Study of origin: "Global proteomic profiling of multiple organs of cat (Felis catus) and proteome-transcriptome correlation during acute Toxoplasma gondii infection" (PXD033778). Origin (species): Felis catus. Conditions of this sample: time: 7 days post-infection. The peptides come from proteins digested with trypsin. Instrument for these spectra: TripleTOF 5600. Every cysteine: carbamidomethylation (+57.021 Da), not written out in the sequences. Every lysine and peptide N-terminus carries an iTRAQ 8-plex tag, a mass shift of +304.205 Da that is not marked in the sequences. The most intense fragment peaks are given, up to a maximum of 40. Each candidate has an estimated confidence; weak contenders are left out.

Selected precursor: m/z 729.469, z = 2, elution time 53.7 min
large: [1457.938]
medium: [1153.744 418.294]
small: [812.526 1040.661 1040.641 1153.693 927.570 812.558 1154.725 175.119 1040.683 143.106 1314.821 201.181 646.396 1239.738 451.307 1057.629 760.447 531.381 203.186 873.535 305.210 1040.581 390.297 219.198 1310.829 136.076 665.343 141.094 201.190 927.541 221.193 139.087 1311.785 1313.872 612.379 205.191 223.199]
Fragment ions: 175.12 y1 | 305.21 intact tag | 390.30 a1 | 418.29 b1 | 531.38 b2 | 646.40 b3 | 760.45 b4 | 812.53 y7 | 873.54 b5 | 927.57 y8 | 1040.64 y9 | 1153.69 b8-NH3 | 1457.94 p
Rank 1: LLDNLLALIR
How sure: 0.99
Mods: only the fixed ones | Bond coverage: 6 of 9 | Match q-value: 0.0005 | Protein: Importin N-terminal domain-containing protein (XPO5, A0ABI7ZAZ4) | Position in protein: 773-782 | Taxon: Felis catus | Order not fixed by the main ion series: L6-I9